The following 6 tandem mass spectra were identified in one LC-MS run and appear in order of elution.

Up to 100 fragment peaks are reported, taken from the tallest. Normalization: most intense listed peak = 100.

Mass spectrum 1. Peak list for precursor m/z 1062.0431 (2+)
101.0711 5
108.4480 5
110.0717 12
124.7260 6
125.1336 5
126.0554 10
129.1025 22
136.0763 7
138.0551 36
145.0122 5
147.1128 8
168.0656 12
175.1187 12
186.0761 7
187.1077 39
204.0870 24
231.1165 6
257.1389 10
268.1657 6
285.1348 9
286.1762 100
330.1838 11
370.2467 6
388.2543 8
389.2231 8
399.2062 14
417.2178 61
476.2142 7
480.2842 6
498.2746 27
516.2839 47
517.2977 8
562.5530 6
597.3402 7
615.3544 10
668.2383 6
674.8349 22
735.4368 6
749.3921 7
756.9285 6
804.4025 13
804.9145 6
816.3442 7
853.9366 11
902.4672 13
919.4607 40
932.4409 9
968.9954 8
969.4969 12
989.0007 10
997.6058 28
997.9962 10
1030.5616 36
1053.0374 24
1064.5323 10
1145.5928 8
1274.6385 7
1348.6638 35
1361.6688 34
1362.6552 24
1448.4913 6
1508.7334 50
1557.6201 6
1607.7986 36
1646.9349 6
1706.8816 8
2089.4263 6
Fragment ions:
m/z 147.1128: y(1)+ +K
m/z 388.2543: y(3)+ +QL
m/z 517.2977: y(4)+ +E
m/z 902.4672: y(7)+ +NRD
m/z 1030.5616: y(8)+ +K
m/z 1145.5928: y(9)+ +D
m/z 1274.6385: y(10)+ +E
m/z 1361.6688: y(11)+ +S
m/z 1508.7334: y(12)+ +F
m/z 1607.7986: y(13)+ +V
m/z 804.4025: y(13)++
m/z 1706.8816: y(14)+ +V
m/z 853.9366: y(14)++
m/z 919.4607: y(15)++ +M
m/z 968.9954: y(16)++ +V
m/z 187.1077: b(2)+ +SV
m/z 286.1762: b(3)+ +V
m/z 417.2178: b(4)+ +M
m/z 516.2839: b(5)+ +V
m/z 615.3544: b(6)+ +V
m/z 932.4409: b(16)++
m/z 989.0007: b(17)++ +L
m/z 129.1025: y(1)-H2O+
m/z 370.2467: y(3)-H2O+
m/z 268.1657: b(3)-H2O+
m/z 399.2062: b(4)-H2O+
m/z 498.2746: b(5)-H2O+
m/z 597.3402: b(6)-H2O+
m/z 389.2231: a(4)+
m/z 1053.0374: parent-H2O++
m/z 231.1165: VM internal
m/z 330.1838: VVM internal
m/z 101.0711: Q immonium
m/z 969.4969: y(16)++ M+1
Candidates:
#1 SVVMVVFSEDKNRDEQLK	confident

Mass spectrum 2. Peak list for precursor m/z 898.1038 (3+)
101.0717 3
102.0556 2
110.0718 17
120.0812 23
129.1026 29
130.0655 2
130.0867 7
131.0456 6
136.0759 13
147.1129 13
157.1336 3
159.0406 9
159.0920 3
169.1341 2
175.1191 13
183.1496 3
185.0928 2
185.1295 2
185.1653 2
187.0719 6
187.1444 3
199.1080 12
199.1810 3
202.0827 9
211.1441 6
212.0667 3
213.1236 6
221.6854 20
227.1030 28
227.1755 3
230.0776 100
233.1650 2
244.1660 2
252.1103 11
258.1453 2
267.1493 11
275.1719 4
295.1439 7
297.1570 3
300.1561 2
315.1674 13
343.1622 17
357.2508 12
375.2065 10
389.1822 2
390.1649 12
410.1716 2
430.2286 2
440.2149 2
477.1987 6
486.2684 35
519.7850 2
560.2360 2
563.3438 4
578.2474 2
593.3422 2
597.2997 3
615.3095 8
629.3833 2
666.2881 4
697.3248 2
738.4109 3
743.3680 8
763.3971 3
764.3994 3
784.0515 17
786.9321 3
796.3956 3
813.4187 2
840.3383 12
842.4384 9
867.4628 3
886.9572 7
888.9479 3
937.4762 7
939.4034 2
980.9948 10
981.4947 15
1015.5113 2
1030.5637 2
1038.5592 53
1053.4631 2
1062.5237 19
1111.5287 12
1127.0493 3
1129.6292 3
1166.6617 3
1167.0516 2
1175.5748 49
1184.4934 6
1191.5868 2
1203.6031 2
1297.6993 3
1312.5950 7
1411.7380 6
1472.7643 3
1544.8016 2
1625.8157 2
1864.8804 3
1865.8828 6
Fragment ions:
m/z 147.1129: y(1)+ +K
m/z 275.1719: y(2)+ +Q
m/z 486.2684: y(4)+ +PN
m/z 615.3095: y(5)+ +E
m/z 743.3680: y(6)+ +Q
m/z 842.4384: y(7)+ +V
m/z 1038.5592: y(9)+ +PV
m/z 519.7850: y(9)++
m/z 1166.6617: y(10)+ +K
m/z 1297.6993: y(11)+ +M
m/z 1411.7380: y(12)+ +N
m/z 813.4187: y(14)++ +DV
m/z 886.9572: y(15)++ +F
m/z 937.4762: y(16)++ +T
m/z 980.9948: y(17)++ +S
m/z 1062.5237: y(18)++ +Y
m/z 1127.0493: y(19)++ +E
m/z 1175.5748: y(20)++ +P
m/z 784.0515: y(20)+++
m/z 159.0406: b(1)+ +[+43.0058]-D
m/z 230.0776: b(2)+ +A
m/z 343.1622: b(3)+ +L
m/z 440.2149: b(4)+ +P
m/z 129.1026: y(1)-H2O+
m/z 130.0867: y(1)-NH3+
m/z 258.1453: y(2)-NH3+
m/z 597.2997: y(5)-H2O+
m/z 1167.0516: y(20)-NH3++
m/z 212.0667: b(2)-H2O+
m/z 131.0456: a(1)+
m/z 202.0827: a(2)+
m/z 315.1674: a(3)+
m/z 157.1336: AL-CO internal
m/z 183.1496: LP-CO internal
m/z 185.1295: AL internal
m/z 199.1080: PE-CO internal
m/z 211.1441: LP internal
m/z 227.1030: PE internal
m/z 390.1649: PEY internal
m/z 477.1987: PEYS internal
m/z 578.2474: PEYST internal
m/z 101.0717: Q immonium
m/z 102.0556: E immonium
m/z 120.0812: F immonium
m/z 136.0759: Y immonium
m/z 981.4947: y(17)++ M+1
Candidates:
#1 [+43.0058]-DALPEYSTFDVNMKPVVQEPNQK	confident

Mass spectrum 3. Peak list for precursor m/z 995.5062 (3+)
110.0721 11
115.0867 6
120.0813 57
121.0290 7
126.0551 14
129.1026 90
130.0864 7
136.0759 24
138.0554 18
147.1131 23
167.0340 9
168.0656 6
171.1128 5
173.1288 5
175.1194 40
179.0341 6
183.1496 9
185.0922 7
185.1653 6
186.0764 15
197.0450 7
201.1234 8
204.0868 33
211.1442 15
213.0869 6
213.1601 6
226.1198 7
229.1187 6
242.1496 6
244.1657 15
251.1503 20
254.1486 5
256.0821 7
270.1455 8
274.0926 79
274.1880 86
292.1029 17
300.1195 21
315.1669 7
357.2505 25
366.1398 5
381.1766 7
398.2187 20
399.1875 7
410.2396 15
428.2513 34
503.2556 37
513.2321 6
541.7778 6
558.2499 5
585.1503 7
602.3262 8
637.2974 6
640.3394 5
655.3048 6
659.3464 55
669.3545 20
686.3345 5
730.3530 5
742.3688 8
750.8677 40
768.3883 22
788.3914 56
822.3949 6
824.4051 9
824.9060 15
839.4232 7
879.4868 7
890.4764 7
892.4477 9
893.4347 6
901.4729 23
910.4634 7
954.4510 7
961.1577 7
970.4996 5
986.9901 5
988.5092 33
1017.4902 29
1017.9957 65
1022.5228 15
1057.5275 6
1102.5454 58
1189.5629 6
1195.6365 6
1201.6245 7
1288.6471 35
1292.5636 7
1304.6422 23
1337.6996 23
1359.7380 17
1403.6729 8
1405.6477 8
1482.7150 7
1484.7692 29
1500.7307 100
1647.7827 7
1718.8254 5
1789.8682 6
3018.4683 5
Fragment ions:
m/z 175.1194: y(1)+ +R
m/z 274.1880: y(2)+ +V
m/z 503.2556: y(5)+ +GGD
m/z 602.3262: y(6)+ +V
m/z 659.3464: y(7)+ +G
m/z 788.3914: y(8)+ +E
m/z 901.4729: y(9)+ +L
m/z 988.5092: y(10)+ +S
m/z 1102.5454: y(11)+ +N
m/z 1201.6245: y(12)+ +V
m/z 1288.6471: y(13)+ +S
m/z 1403.6729: y(14)+ +D
m/z 1500.7307: y(15)+ +P
m/z 750.8677: y(15)++
m/z 1647.7827: y(16)+ +F
m/z 824.4051: y(16)++
m/z 1718.8254: y(17)+ +A
m/z 1789.8682: y(18)+ +A
m/z 315.1669: b(3)+ +GEK
m/z 428.2513: b(4)+ +I
m/z 541.7778: b(10)++
m/z 1195.6365: b(11)+ +I
m/z 1337.6996: b(13)+ +AA
m/z 669.3545: b(13)++
m/z 1484.7692: b(14)+ +F
m/z 892.4477: b(17)++ +PDS
m/z 970.4996: y(10)-H2O+
m/z 1482.7150: y(15)-H2O+
m/z 1057.5275: y(21)-NH3++
m/z 410.2396: b(4)-H2O+
m/z 254.1486: b(5)-H2O++
m/z 173.1288: LS-CO internal
m/z 183.1496: IP-CO internal
m/z 185.0922: PD-CO internal
m/z 201.1234: LS internal
m/z 211.1442: IP internal
m/z 213.0869: PD internal
m/z 300.1195: PDS internal
m/z 399.1875: PDSV internal
m/z 513.2321: PDSVN internal
m/z 655.3048: PLSENN internal
m/z 120.0813: F immonium
m/z 824.9060: y(16)++ M+1
Candidates:
#1 GEKIPLSENNIAAFPDSVNSLEGVGGDVR	confident

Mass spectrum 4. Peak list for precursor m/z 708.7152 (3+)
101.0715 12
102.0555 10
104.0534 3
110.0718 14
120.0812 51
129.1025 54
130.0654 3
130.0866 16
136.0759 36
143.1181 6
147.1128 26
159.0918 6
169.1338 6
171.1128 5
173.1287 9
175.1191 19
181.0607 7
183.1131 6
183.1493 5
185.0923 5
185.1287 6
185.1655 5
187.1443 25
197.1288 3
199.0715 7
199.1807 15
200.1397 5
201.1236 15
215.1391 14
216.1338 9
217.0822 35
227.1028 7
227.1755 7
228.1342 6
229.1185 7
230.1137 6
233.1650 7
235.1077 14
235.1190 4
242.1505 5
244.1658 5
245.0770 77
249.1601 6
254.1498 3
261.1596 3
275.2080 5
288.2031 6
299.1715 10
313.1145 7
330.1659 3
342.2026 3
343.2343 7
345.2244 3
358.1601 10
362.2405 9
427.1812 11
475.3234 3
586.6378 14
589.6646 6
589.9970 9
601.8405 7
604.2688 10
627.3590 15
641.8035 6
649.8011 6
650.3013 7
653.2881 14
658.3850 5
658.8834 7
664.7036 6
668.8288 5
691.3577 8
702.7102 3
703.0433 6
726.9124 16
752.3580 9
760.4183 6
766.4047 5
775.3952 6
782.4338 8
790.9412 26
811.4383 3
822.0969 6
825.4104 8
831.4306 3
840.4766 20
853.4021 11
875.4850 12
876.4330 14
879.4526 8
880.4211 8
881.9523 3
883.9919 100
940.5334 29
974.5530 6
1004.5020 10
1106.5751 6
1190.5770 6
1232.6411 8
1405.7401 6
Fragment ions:
m/z 147.1128: y(1)+ +K
m/z 275.2080: y(2)+ +K
m/z 362.2405: y(3)+ +S
m/z 475.3234: y(4)+ +L
m/z 601.8405: y(10)++
m/z 658.3850: y(11)++ +I
m/z 726.9124: y(12)++ +H
m/z 790.9412: y(13)++ +Q
m/z 840.4766: y(14)++ +V
m/z 883.9919: y(15)++ +S
m/z 589.6646: y(15)+++
m/z 940.5334: y(16)++ +I
m/z 627.3590: y(16)+++
m/z 245.0770: b(2)+ +DE
m/z 358.1601: b(3)+ +I
m/z 668.8288: b(11)++
m/z 825.4104: b(14)++ +LAE
m/z 881.9523: b(15)++ +L
m/z 129.1025: y(1)-H2O+
m/z 130.0866: y(1)-NH3+
m/z 782.4338: y(13)-NH3++
m/z 875.4850: y(15)-NH3++
m/z 427.1812: b(4)-H2O+
m/z 1190.5770: b(10)-NH3+
m/z 217.0822: a(2)+
m/z 330.1659: a(3)+
m/z 702.7102: parent-H2O+++
m/z 703.0433: parent-NH3+++
m/z 173.1287: IS-CO internal
m/z 183.1131: IS-H2O internal
m/z 185.1287: LA internal
m/z 200.1397: VQ-CO internal
m/z 201.1236: IS internal
m/z 216.1338: SK internal
m/z 228.1342: VQ internal
m/z 101.0715: Q immonium
m/z 102.0555: E immonium
m/z 110.0718: H immonium
m/z 589.9970: y(15)+++ M+1
m/z 658.8834: y(11)++ M+1
Candidates:
#1 DEISVQHIREELAELSKK	confident

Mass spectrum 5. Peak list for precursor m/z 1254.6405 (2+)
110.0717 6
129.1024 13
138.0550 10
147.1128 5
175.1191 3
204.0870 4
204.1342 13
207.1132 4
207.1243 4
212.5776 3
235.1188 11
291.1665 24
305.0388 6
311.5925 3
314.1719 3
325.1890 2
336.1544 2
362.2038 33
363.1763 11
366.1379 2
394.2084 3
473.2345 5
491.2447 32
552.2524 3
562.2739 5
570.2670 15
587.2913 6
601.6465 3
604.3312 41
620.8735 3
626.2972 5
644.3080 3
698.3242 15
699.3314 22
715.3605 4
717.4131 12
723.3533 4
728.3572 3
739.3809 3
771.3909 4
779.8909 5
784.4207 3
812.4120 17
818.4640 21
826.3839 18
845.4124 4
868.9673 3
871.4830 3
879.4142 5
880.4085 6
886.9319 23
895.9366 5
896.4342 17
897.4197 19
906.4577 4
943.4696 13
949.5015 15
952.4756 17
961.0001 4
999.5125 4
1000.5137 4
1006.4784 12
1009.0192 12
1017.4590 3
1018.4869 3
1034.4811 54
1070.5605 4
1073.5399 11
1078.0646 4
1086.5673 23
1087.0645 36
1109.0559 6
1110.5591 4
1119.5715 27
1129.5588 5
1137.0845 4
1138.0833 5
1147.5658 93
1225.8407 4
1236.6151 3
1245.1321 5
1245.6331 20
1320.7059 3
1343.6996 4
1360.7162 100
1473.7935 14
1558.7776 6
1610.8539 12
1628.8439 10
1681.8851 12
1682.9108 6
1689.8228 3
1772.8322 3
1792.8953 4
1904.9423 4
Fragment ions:
m/z 147.1128: y(1)+ +K
m/z 204.1342: y(2)+ +G
m/z 291.1665: y(3)+ +S
m/z 362.2038: y(4)+ +A
m/z 491.2447: y(5)+ +E
m/z 604.3312: y(6)+ +L
m/z 717.4131: y(7)+ +I
m/z 818.4640: y(8)+ +T
m/z 949.5015: y(9)+ +M
m/z 1360.7162: y(13)+
m/z 1473.7935: y(14)+ +I
m/z 1610.8539: y(15)+ +H
m/z 1681.8851: y(16)+ +A
m/z 1086.5673: y(20)++
m/z 1137.0845: y(21)++ +T
m/z 336.1544: b(3)+ +SFT
m/z 570.2670: b(5)+ +PH
m/z 698.3242: b(6)+ +Q
m/z 826.3839: b(7)+ +Q
m/z 897.4197: b(8)+ +A
m/z 1034.4811: b(9)+ +H
m/z 1147.5658: b(10)+ +I
m/z 723.3533: b(13)++ +PNS
m/z 1558.7776: b(14)+ +I
m/z 779.8909: b(14)++
m/z 1689.8228: b(15)+ +M
m/z 845.4124: b(15)++
m/z 895.9366: b(16)++ +T
m/z 952.4756: b(17)++ +I
m/z 1009.0192: b(18)++ +L
m/z 1073.5399: b(19)++ +E
m/z 1109.0559: b(20)++ +A
m/z 129.1024: y(1)-H2O+
m/z 473.2345: y(5)-H2O+
m/z 1343.6996: y(13)-NH3+
m/z 961.0001: y(18)-NH3++
m/z 552.2524: b(5)-H2O+
m/z 879.4142: b(8)-H2O+
m/z 1017.4590: b(9)-NH3+
m/z 1129.5588: b(10)-H2O+
m/z 886.9319: b(16)-H2O++
m/z 943.4696: b(17)-H2O++
m/z 1000.5137: b(18)-NH3++
m/z 207.1132: a(2)+
m/z 1006.4784: a(9)+
m/z 1119.5715: a(10)+
m/z 1245.1321: parent-H2O++
m/z 1245.6331: parent-NH3++
m/z 207.1243: PH-CO internal
m/z 235.1188: PH internal
m/z 314.1719: LEA internal
m/z 325.1890: IPN internal
m/z 363.1763: PHQ internal
m/z 562.2739: PHQQA internal
m/z 644.3080: PNSIMT internal
m/z 699.3314: PHQQAH internal
m/z 110.0717: H immonium
m/z 896.4342: b(16)++ M+1
m/z 1087.0645: y(20)++ M+1
Candidates:
#1 SFTPHQQAHIPNSIMTILEASGK picked at isotope +1	probable

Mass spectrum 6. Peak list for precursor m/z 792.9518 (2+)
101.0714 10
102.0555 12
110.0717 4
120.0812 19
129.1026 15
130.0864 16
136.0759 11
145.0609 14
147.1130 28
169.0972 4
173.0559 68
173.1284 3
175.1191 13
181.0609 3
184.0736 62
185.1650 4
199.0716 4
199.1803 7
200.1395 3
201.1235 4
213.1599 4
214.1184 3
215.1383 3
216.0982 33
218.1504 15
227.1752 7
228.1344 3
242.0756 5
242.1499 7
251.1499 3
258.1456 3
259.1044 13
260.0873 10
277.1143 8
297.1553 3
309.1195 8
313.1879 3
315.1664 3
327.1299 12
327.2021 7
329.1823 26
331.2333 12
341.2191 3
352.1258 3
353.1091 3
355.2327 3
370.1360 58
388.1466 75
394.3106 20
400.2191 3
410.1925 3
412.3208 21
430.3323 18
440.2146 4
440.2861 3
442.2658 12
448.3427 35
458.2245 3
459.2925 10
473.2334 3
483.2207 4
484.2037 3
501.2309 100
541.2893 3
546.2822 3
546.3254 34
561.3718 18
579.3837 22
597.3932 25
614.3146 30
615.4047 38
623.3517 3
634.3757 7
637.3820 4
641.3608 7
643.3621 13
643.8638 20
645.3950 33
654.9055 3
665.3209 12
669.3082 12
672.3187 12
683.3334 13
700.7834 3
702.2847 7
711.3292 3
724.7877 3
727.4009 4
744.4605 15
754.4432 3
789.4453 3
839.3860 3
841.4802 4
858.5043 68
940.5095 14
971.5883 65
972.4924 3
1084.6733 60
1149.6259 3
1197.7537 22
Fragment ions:
m/z 147.1130: y(1)+ +K
m/z 218.1504: y(2)+ +A
m/z 331.2333: y(3)+ +L
m/z 459.2925: y(4)+ +Q
m/z 546.3254: y(5)+ +S
m/z 645.3950: y(6)+ +V
m/z 744.4605: y(7)+ +V
m/z 858.5043: y(8)+ +N
m/z 971.5883: y(9)+ +L
m/z 1084.6733: y(10)+ +L
m/z 1197.7537: y(11)+ +L
m/z 173.0559: b(1)+ +[+43.0058]-E
m/z 260.0873: b(2)+ +S
m/z 388.1466: b(3)+ +Q
m/z 501.2309: b(4)+ +L
m/z 614.3146: b(5)+ +L
m/z 727.4009: b(6)+ +L
m/z 940.5095: b(8)+ +NV
m/z 129.1026: y(1)-H2O+
m/z 130.0864: y(1)-NH3+
m/z 200.1395: y(2)-H2O+
m/z 201.1235: y(2)-NH3+
m/z 442.2658: y(4)-NH3+
m/z 841.4802: y(8)-NH3+
m/z 242.0756: b(2)-H2O+
m/z 370.1360: b(3)-H2O+
m/z 483.2207: b(4)-H2O+
m/z 484.2037: b(4)-NH3+
m/z 145.0609: a(1)+
m/z 473.2334: a(4)+
m/z 199.1803: LL-CO internal
m/z 214.1184: NV internal
m/z 216.0982: SQ internal
m/z 227.1752: LL internal
m/z 228.1344: LN internal
m/z 242.1499: QL internal
m/z 297.1553: VSQ-H2O internal
m/z 313.1879: NVV internal
m/z 315.1664: VSQ internal
m/z 327.2021: LNV internal
m/z 329.1823: SQL internal
m/z 341.2191: LLN internal
m/z 355.2327: QLL internal
m/z 400.2191: NVVS internal
m/z 440.2861: LLNV internal
m/z 101.0714: Q immonium
m/z 102.0555: E immonium
Candidates:
#1 [+43.0058]-ESQLLLNVVSQLAK	confident

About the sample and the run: Derived from Homo sapiens. Sample conditions: material: bladder tissue; method: LC-MS/MS, Q Exactive HF. Protease for the digest: trypsin. The data were collected using HCD fragmentation.